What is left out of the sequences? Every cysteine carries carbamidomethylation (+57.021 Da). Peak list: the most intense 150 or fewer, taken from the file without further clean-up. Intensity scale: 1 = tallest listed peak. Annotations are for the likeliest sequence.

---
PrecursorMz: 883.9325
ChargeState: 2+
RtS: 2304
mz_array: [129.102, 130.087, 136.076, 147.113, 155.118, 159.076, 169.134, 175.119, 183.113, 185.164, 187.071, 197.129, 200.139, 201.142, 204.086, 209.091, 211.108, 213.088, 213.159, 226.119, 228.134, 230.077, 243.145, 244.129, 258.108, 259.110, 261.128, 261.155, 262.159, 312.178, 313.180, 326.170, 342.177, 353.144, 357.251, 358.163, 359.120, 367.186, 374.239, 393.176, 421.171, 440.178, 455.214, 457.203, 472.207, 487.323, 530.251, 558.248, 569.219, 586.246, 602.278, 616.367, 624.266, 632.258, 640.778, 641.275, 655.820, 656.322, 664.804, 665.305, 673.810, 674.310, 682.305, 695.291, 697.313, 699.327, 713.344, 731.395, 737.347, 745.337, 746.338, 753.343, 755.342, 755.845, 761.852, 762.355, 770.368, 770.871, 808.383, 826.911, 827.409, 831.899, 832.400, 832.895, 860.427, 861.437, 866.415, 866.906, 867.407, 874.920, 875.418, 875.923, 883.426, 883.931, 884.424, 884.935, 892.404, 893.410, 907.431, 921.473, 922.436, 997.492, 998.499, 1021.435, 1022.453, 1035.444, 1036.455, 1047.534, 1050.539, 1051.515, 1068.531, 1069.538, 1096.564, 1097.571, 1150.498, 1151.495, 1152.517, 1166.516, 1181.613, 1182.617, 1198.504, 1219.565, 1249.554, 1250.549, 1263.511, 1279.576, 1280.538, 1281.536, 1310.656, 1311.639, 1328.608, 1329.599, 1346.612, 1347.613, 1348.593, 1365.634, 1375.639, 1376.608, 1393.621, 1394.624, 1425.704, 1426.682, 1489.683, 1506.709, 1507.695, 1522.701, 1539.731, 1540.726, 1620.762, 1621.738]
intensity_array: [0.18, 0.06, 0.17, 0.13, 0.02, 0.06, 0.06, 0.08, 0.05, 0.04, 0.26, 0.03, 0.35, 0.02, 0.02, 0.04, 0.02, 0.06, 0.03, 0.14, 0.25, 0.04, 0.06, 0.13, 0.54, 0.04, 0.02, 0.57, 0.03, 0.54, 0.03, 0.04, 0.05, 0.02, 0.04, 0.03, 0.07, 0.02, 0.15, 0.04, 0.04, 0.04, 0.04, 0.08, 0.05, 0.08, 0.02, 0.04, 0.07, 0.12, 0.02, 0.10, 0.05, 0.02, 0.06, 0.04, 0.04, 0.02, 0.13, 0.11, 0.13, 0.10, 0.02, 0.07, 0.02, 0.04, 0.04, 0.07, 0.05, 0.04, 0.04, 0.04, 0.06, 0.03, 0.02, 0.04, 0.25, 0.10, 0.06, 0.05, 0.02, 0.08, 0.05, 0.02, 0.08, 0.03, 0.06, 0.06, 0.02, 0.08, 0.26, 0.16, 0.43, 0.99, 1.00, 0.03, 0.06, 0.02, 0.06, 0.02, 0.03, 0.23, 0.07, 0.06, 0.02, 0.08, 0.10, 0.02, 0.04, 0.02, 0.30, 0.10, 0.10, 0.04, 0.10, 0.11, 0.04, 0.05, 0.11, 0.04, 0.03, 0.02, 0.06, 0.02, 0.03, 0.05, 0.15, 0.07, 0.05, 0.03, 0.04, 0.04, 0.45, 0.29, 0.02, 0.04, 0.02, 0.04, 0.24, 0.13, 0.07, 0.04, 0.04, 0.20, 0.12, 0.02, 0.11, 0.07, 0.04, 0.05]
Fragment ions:
y1: 147.113
y2: 261.155
y3: 374.239
y4: 487.323
y5: 616.367
y6: 731.395
y7: 860.427
y8: 997.492
y9: 1068.531
y10: 1181.613
y11: 1310.656
y12++: 713.344
y13: 1539.731
y14++: 826.911
b2: 228.134
b3: 342.177
b4: 457.203
b5: 586.246
b6: 699.327
b7: 770.368
b8: 907.431
b10: 1151.495
b11: 1280.538
b11++: 640.778
b12: 1393.621
b12++: 697.313
b13: 1506.709
b14: 1620.762
y1-H2O: 129.102
y1-NH3: 130.087
y2-H2O: 243.145
y2-NH3: 244.129
y9-NH3: 1051.515
y13-NH3: 1522.701
y13-NH3++: 761.852
b2-NH3: 211.108
b4-NH3: 440.178
b5-NH3: 569.219
b6-NH3: 682.305
b7-NH3: 753.343
b11-NH3: 1263.511
b11-NH3++: 632.258
b12-NH3: 1376.608
b13-NH3: 1489.683
b13-NH3++: 745.337
a2: 200.139
a5: 558.248
a12: 1365.634
precursor-H2O++: 874.920
precursor-NH3++: 875.418
precursor++: 883.931
int(ND): 230.077
int(DEI): 358.163
int(NDE): 359.120
int(LNDE): 472.207
a2 M+1: 201.142
y2 M+1: 262.159
b11++ M+1: 641.275
y14++ M+1: 827.409
y7 M+1: 861.437
precursor-NH3++ M+1: 875.923
y8 M+1: 998.499
y9 M+1: 1069.538
y10 M+1: 1182.617
b11 M+1: 1281.536
b12 M+1: 1394.624
y13 M+1: 1540.726
Possible sequences:
- NLNDEIAHQ(deam)DELINK: 0.99
Modifications: deamidation on Q9 | Formula: C74H119N21O29 | Calculated mass: 1765.8483 Da | Mass error: +1.2 ppm | Matched intensity: 50% | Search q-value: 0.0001 | Taxon: Psylliodes chrysocephalus | Precursor neutral mass: 1765.850 Da

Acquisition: Organism: Psylliodes chrysocephalus. Conditions of this sample: material: whole body, adult females (pool of 4). The peptides come from proteins digested with trypsin. Mass spectrometer Q Exactive, fragmentation HCD.